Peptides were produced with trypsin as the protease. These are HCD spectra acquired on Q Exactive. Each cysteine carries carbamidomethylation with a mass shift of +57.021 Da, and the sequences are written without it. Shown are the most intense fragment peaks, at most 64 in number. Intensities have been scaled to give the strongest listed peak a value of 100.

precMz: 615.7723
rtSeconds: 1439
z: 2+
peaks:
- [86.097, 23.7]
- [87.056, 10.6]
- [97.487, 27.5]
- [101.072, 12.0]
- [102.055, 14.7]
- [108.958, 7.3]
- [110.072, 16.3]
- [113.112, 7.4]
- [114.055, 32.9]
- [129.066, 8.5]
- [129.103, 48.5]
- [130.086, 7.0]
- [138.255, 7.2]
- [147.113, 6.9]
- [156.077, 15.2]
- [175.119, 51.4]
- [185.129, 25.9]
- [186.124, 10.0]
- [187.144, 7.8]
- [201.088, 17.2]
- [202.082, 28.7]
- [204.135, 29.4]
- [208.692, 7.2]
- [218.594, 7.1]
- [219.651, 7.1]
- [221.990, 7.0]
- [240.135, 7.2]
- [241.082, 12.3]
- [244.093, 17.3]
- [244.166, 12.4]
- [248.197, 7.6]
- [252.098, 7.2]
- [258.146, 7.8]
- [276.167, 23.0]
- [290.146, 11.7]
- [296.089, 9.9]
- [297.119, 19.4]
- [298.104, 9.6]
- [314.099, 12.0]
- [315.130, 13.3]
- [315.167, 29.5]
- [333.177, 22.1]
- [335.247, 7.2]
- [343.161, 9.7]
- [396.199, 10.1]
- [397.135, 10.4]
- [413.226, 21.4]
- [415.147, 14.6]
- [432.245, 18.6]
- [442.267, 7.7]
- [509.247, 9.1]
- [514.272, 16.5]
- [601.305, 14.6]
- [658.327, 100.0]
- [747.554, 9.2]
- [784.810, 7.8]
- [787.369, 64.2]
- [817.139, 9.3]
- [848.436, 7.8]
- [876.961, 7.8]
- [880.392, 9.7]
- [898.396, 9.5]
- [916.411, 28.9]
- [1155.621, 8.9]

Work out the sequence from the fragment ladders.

A neutral mass of 1229.530 Da follows from the precursor at m/z 615.7723 with charge 2+.

With water plus a proton (19.018) as the starting point, the y ladder from the C-terminus reads:
y1 175.119: +156.101 = R
y2 276.167: +101.048 = T
y3 413.226: +137.059 = H
y4 514.272: +101.046 = T
y5 601.305: +87.033 = S
y6 658.327: +57.022 = G
y7 787.369: +129.042 = E
y8 916.411: +129.042 = E
MH+ exceeds the last y ion by 314.13, corresponding to a gap (could be Q + W, in either order)

Beginning at a proton (1.007), read the b ions from the N-terminus:
b1 114.055: +113.048 = A with the terminal +42.01
b2 201.088: +87.033 = S
b3 315.130: +114.042 = N

Result: [Acetyl]-ASNEEGSTHTR, 1229.527 Da (calculated).

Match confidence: high, 99%
Ion assignments: 87.056 (Imm-N) | 102.055 (Imm-E) | 110.072 (Imm-H) | 114.055 (b1) | 175.119 (y1) | 201.088 (b2) | 202.082 (SN internal) | 244.093 (NE internal) | 276.167 (y2) | 297.119 (b3-H2O) | 298.104 (b3-NH3) | 315.130 (b3) | 396.199 (y3-NH3) | 413.226 (y3) | 514.272 (y4) | 601.305 (y5) | 658.327 (y6) | 787.369 (y7) | 898.396 (y8-H2O) | 916.411 (y8)